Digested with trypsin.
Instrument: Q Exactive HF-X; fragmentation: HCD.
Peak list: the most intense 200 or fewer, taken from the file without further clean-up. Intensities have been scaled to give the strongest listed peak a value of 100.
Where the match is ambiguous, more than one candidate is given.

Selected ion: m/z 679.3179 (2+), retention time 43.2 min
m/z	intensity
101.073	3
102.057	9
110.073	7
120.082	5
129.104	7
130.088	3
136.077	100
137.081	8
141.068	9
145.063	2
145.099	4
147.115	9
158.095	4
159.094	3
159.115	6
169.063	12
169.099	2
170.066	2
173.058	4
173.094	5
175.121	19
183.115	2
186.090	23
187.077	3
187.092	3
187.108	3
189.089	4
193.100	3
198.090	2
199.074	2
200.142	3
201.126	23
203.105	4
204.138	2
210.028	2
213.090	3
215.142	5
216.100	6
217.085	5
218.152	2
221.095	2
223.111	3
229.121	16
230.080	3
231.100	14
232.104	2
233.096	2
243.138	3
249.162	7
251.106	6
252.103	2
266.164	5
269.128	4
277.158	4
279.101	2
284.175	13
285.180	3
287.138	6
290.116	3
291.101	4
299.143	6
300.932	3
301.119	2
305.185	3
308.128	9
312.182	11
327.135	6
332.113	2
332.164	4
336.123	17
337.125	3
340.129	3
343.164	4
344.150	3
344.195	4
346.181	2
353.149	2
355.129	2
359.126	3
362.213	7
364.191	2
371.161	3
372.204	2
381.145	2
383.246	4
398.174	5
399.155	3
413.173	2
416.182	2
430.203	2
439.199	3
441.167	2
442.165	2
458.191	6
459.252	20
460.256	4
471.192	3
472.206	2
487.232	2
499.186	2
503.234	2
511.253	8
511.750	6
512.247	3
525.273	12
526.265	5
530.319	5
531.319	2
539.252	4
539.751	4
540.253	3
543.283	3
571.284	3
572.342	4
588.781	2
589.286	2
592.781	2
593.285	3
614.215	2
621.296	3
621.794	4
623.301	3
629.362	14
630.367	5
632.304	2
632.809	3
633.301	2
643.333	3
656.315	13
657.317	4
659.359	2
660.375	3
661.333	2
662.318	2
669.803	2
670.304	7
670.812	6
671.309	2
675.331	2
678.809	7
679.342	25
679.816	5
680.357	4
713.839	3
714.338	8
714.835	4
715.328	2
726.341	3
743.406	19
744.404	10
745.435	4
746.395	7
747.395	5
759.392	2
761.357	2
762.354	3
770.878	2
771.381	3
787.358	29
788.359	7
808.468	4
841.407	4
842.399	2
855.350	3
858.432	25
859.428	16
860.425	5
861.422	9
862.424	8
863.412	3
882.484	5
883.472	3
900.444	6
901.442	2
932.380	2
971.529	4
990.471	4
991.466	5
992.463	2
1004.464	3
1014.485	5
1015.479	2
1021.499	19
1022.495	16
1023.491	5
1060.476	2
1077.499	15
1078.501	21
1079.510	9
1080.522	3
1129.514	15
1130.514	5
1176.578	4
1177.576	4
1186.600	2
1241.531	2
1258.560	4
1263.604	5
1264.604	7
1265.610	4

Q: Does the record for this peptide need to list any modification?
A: No, there is none to report.

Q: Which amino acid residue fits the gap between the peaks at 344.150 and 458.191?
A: The gap is 114.041, which matches asparagine (N), residue mass 114.043.

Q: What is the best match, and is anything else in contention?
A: VEDNIMMYGSAK (99%)

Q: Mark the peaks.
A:
- 147.12: y1
- 218.15: y2
- 305.19: y3
- 525.27: y5
- 656.32: y6
- 787.36: y7
- 900.44: y8
- 1014.49: y9
- 1129.51: y10
- 1258.56: y11
- 229.12: b2
- 344.15: b3
- 458.19: b4
- 571.28: b5
- 129.10: y1-18
- 130.09: y1-17
- 200.14: y2-18
- 344.20: y4-18
- 1241.53: y11-17
- 441.17: b4-17
- 201.13: a2
- 543.28: a5
- 198.09: int. GSA-18
- 216.10: int. GSA
- 290.12: int. YGS-18
- 308.13: int. YGS
- 343.16: int. DNI
- 359.13: int. EDN
- 102.06: immonium E
- 136.08: immonium Y
- 137.08: immonium Y 13C
- 657.32: y6 13C
- 788.36: y7 13C
- 901.44: y8 13C
- 1015.48: y9 13C
- 1130.51: y10 13C

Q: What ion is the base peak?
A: The peak at m/z 136.077 is assigned to immonium Y, which represents the immonium ion of tyrosine.